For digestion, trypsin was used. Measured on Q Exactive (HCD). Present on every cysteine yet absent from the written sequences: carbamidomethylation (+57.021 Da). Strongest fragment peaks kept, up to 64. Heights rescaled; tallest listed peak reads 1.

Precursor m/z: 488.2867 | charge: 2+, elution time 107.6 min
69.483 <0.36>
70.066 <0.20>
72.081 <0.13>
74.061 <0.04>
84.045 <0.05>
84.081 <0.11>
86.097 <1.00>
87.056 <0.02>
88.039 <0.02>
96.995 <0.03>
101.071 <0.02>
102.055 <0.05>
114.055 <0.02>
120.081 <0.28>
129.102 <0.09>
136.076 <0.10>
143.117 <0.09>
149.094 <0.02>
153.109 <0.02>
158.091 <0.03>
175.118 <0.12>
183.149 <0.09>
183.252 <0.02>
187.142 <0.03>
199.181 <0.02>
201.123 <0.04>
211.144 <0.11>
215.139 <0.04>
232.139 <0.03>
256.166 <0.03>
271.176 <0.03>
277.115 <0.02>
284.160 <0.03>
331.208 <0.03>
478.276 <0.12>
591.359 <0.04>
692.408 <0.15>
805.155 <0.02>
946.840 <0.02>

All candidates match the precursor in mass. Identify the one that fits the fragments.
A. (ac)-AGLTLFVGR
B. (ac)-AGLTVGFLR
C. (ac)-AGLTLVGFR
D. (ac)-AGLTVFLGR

Answer: A, (ac)-AGLTLFVGR. Matched b and y ions per candidate: 8 for A, 5 for B, 6 for C and 6 for D.

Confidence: very high, 99%
Fragment annotation: 86.097 [imm(L/I)], 120.081 [imm(F)], 692.408 [y(6)], 72.081 [imm(V)], 175.118 [y(1)], 478.276 [y(4)], 215.139 [int. LT], 591.359 [y(5)], 74.061 [imm(T)], 232.139 [y(2)], 187.142 [int. LT-28], 284.160 [b(3)], 158.091 [y(1)-17], 331.208 [y(3)], 256.166 [a(3)], 114.055 [b(1)]